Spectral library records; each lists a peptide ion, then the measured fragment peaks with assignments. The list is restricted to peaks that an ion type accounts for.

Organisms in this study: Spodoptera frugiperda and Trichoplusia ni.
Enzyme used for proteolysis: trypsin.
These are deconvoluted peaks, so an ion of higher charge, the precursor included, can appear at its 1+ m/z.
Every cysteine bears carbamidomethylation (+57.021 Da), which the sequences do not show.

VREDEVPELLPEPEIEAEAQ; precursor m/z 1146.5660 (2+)
<p m="130.050" h="11"/> "y1-NH3"
<p m="147.076" h="26"/> "y1"
<p m="199.107" h="8"/> "int. PE-CO"
<p m="201.087" h="15"/> "y2-NH3"
<p m="218.113" h="22"/> "y2"
<p m="227.102" h="46"/> "int. PE"
<p m="239.150" h="3"/> "b2-NH3"
<p m="243.133" h="6"/> "int. EL"
<p m="314.171" h="4"/> "int. IEA"
<p m="324.155" h="3"/> "int. PEP"
<p m="329.146" h="3"/> "y3-H2O"
<p m="330.128" h="3"/> "y3-NH3"
<p m="340.186" h="37"/> "int. PEL"
<p m="401.164" h="3"/> "y4-NH3"
<p m="418.192" h="3"/> "y4"
<p m="453.199" h="18"/> "int. PEPE"
<p m="453.268" h="3"/> "int. PELL"
<p m="469.229" h="24"/> "int. EPEI"
<p m="500.246" h="16"/> "b4"
<p m="540.266" h="14"/> "int. PEIEA"
<p m="566.282" h="13"/> "int. PEPEI"
<p m="629.288" h="31"/> "b5"
<p m="669.308" h="18"/> "int. PEIEAE"
<p m="679.366" h="4"/> "int. PELLPE"
<p m="695.323" h="15"/> "int. PEPEIE"
<p m="700.359" h="11"/> "a6"
<p m="728.355" h="38"/> "b6"
<p m="868.407" h="4"/> "y8-H2O"
<p m="886.414" h="15"/> "y8"
<p m="926.460" h="4"/> "a8"
<p m="954.451" h="31"/> "b8"
<p m="1039.542" h="11"/> "a9"
<p m="1067.536" h="42"/> "b9"
<p m="1112.511" h="15"/> "y10"
<p m="1152.625" h="58"/> "a10"
<p m="1180.620" h="100"/> "b10"
<p m="1225.592" h="3"/> "y11"
<p m="1378.717" h="13"/> "a12"
<p m="1406.715" h="43"/> "b12"
<p m="1632.809" h="13"/> "b14"
<p m="1745.892" h="4"/> "b15"
<p m="1874.938" h="6"/> "b16"
Confidence in the match: 99%

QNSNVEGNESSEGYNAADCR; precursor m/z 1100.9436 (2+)
<p m="175.119" h="8"/> "y1"
<p m="202.082" h="15"/> "int. NS"
<p m="225.098" h="7"/> "b2-H2O"
<p m="226.082" h="14"/> "b2-NH3"
<p m="243.109" h="12"/> "b2"
<p m="301.150" h="3"/> "int. SNV"
<p m="312.130" h="5"/> "b3-H2O"
<p m="313.114" h="10"/> "b3-NH3"
<p m="318.123" h="4"/> "y2-NH3"
<p m="330.141" h="6"/> "b3"
<p m="335.149" h="100"/> "y2"
<p m="415.192" h="4"/> "int. NSNV"
<p m="426.173" h="9"/> "b4-H2O"
<p m="427.156" h="24"/> "b4-NH3"
<p m="444.183" h="6"/> "b4"
<p m="450.177" h="13"/> "y3"
<p m="464.179" h="5"/> "int. EGYN"
<p m="521.214" h="14"/> "y4"
<p m="525.242" h="6"/> "b5-H2O"
<p m="526.226" h="37"/> "b5-NH3"
<p m="592.250" h="14"/> "y5"
<p m="654.284" h="5"/> "b6-H2O"
<p m="655.274" h="4"/> "b6-NH3"
<p m="689.267" h="3"/> "y6-NH3"
<p m="706.293" h="20"/> "y6"
<p m="869.356" h="5"/> "y7"
<p m="926.378" h="33"/> "y8"
<p m="955.374" h="4"/> "b9-NH3"
<p m="1037.404" h="4"/> "y9-H2O"
<p m="1055.420" h="12"/> "y9"
<p m="1142.453" h="19"/> "y10"
<p m="1211.470" h="3"/> "y11-H2O"
<p m="1229.486" h="30"/> "y11"
<p m="1340.525" h="3"/> "y12-H2O"
<p m="1358.530" h="14"/> "y12"
<p m="1472.568" h="8"/> "y13"
<p m="1511.571" h="7"/> "y14-H2O"
<p m="1529.591" h="40"/> "y14"
<p m="1640.624" h="12"/> "y15-H2O"
<p m="1658.634" h="31"/> "y15"
<p m="1757.704" h="7"/> "y16"
<p m="1958.775" h="5"/> "y18"
Confidence in the match: 99%

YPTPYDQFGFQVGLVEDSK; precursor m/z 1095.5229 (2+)
<p m="120.081" h="46"/> "imm. F"
<p m="129.102" h="44"/> "y1-H2O"
<p m="130.087" h="22"/> "y1-NH3"
<p m="136.076" h="67"/> "imm. Y"
<p m="147.113" h="37"/> "y1"
<p m="171.113" h="24"/> "int. GL"
<p m="181.097" h="12"/> "int. PT-H2O"
<p m="199.108" h="35"/> "int. PT"
<p m="216.134" h="19"/> "y2-H2O"
<p m="229.118" h="10"/> "int. VE"
<p m="233.129" h="97"/> "a2"
<p m="234.146" h="100"/> "y2"
<p m="244.093" h="11"/> "int. DQ"
<p m="261.123" h="93"/> "b2"
<p m="270.181" h="12"/> "int. VGL"
<p m="276.133" h="10"/> "int. QF"
<p m="331.160" h="9"/> "y3-H2O"
<p m="333.155" h="13"/> "int. QFG"
<p m="344.160" h="16"/> "b3-H2O"
<p m="349.171" h="51"/> "y3"
<p m="362.171" h="48"/> "b3"
<p m="376.150" h="65"/> "int. PYD"
<p m="460.203" h="33"/> "y4-H2O"
<p m="478.215" h="80"/> "y4"
<p m="504.209" h="33"/> "int. PYDQ"
<p m="574.254" h="10"/> "int. PTPYD"
<p m="577.284" h="56"/> "y5"
<p m="651.279" h="20"/> "int. PYDQF"
<p m="737.316" h="17"/> "b6"
<p m="747.390" h="91"/> "y7"
<p m="846.457" h="25"/> "y8"
<p m="957.489" h="21"/> "y9-NH3"
<p m="974.518" h="16"/> "y9"
<p m="1069.462" h="26"/> "b9"
<p m="1121.588" h="8"/> "y10"
<p m="1178.609" h="54"/> "y11"
<p m="1325.682" h="14"/> "y12"
<p m="1344.599" h="11"/> "b11"
<p m="1436.705" h="15"/> "y13-NH3"
<p m="1828.873" h="40"/> "y16"
Confidence in the match: 99%

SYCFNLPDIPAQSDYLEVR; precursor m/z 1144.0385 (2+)
<p m="120.081" h="8"/> "imm. F"
<p m="133.043" h="27"/> "imm. C(cam)"
<p m="136.076" h="7"/> "imm. Y"
<p m="175.119" h="14"/> "y1"
<p m="200.139" h="2"/> "int. NL-CO"
<p m="213.087" h="10"/> "int. PD"
<p m="223.108" h="8"/> "a2"
<p m="228.134" h="4"/> "int. NL"
<p m="251.103" h="7"/> "b2"
<p m="262.119" h="6"/> "int. FN"
<p m="274.187" h="17"/> "y2"
<p m="280.111" h="9"/> "int. CF-CO"
<p m="297.156" h="6"/> "int. PAQ"
<p m="308.106" h="12"/> "int. CF"
<p m="324.101" h="5"/> "int. YC"
<p m="326.170" h="6"/> "int. LPD"
<p m="375.202" h="4"/> "int. FNL"
<p m="393.122" h="3"/> "b3-H2O"
<p m="403.230" h="3"/> "y3"
<p m="411.133" h="15"/> "b3"
<p m="422.148" h="26"/> "int. CFN"
<p m="516.312" h="3"/> "y4"
<p m="535.234" h="5"/> "int. CFNL"
<p m="540.189" h="3"/> "b4-H2O"
<p m="655.217" h="4"/> "b5-NH3"
<p m="679.377" h="25"/> "y5"
<p m="785.326" h="11"/> "b6"
<p m="794.402" h="2"/> "y6"
<p m="881.439" h="6"/> "y7"
<p m="1009.499" h="3"/> "y8"
<p m="1080.524" h="3"/> "y9"
<p m="1160.565" h="3"/> "y10-NH3"
<p m="1177.584" h="79"/> "y10"
<p m="1290.667" h="36"/> "y11"
<p m="1405.705" h="2"/> "y12"
<p m="1485.715" h="2"/> "y13-NH3"
<p m="1502.747" h="100"/> "y13"
Confidence in the match: 99%